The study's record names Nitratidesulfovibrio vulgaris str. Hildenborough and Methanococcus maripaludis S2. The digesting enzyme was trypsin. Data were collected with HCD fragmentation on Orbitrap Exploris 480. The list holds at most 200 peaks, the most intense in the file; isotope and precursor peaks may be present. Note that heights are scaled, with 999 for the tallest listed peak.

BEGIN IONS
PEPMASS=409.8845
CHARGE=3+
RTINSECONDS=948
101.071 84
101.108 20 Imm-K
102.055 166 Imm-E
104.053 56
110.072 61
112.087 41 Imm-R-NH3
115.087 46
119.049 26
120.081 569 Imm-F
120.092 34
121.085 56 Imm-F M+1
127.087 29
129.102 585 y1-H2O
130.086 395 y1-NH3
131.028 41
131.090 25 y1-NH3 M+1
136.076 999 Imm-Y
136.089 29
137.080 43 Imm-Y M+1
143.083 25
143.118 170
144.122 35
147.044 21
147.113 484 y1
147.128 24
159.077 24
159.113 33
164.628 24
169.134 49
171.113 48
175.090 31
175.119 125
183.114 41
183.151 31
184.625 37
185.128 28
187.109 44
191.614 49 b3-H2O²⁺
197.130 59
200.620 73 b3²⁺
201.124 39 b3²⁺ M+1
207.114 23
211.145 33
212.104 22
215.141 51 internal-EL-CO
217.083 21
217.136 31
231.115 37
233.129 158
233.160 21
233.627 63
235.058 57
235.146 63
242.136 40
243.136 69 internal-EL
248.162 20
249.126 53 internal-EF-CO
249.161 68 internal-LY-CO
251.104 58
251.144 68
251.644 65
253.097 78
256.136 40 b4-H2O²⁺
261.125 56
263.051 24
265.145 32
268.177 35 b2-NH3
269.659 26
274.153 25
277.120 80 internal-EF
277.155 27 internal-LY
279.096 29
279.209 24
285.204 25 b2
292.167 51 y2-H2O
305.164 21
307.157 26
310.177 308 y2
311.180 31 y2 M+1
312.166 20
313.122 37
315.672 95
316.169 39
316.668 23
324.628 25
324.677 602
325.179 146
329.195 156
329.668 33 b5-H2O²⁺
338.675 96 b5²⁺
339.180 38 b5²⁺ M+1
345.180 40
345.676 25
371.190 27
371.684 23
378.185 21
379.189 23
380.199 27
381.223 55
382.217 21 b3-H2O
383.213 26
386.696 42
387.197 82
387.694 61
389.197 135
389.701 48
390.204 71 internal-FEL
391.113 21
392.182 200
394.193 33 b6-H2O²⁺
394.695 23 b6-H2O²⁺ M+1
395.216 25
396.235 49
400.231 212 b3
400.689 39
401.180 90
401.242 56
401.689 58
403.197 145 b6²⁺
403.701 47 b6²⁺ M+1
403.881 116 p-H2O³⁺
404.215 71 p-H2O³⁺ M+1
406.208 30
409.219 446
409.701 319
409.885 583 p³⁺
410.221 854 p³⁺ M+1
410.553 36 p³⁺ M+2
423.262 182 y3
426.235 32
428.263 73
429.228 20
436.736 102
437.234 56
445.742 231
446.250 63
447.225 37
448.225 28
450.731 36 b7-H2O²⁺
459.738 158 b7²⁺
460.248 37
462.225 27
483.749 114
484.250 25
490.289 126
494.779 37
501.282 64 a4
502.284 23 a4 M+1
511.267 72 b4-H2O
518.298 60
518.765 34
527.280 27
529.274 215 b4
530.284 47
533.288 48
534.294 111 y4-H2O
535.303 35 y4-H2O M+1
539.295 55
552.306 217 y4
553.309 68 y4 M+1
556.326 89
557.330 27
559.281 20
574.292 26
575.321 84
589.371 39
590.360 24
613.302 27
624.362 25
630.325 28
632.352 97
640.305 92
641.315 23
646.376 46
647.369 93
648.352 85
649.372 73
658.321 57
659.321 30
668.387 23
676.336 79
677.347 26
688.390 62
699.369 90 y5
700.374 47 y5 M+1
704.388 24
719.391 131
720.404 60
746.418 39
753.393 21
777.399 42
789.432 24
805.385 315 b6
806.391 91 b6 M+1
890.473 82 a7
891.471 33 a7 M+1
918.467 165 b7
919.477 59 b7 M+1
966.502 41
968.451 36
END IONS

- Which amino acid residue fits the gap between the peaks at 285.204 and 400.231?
  The gap amounts to 115.027; the matching residue is aspartate (D) at residue mass 115.027.

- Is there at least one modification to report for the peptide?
  No, none.

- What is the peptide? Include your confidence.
  RKDEFELYK (0.99)

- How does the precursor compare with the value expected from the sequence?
  The error is +1.7 ppm relative to the theoretical m/z of 409.8838.

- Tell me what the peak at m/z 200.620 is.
  m/z: 200.620 | Ion: b3²⁺ | Description: the first 3 residues (RKD), charge 2+

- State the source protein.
  Phosphoadenosine phosphosulphate reductase domain-containing protein (MMP1232, Q6LXW4, Methanococcus maripaludis), residues 167 to 175.

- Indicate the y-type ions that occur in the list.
  y1, y2, y3, y4 and y5.